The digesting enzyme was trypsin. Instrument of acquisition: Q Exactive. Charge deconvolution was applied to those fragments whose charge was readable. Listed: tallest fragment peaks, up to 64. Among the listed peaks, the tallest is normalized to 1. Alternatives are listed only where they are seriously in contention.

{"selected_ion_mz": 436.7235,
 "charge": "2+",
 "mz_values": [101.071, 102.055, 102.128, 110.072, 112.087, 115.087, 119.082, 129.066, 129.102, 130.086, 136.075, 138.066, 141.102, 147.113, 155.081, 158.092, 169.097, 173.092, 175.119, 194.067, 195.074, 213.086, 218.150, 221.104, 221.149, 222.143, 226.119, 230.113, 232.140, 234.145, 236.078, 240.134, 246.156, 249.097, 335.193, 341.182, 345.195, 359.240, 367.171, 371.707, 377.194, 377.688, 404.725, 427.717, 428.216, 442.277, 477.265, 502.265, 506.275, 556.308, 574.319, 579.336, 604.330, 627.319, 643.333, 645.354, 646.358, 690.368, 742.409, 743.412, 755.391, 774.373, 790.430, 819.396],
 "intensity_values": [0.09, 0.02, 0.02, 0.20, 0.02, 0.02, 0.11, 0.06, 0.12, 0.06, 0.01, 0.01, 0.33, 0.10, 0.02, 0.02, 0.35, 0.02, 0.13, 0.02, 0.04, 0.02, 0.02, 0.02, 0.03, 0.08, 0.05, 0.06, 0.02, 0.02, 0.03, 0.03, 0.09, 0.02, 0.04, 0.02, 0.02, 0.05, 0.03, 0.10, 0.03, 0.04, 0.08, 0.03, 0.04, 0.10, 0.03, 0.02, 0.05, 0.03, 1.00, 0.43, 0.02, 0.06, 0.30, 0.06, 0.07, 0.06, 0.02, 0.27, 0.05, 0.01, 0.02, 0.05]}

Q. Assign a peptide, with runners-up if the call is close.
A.
* TQHM[Oxidation]IAR - 99%

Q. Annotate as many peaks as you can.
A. 579.336 = y5-CH4SO; 643.333 = y5; 110.072 = H immonium; 175.119 = y1; 442.277 = y4-CH4SO; 101.071 = Q immonium; 246.156 = y2; 404.725 = precursor-CH4SO^2+; 230.113 = b2; 359.240 = y3; 506.275 = y4; 377.688 = y6-NH3^2+; 367.171 = b3; 427.717 = precursor-H2O^2+; 158.092 = y1-NH3; 112.087 = R-NH3 immonium; 213.086 = b2-NH3; 249.097 = b4-NH3^2+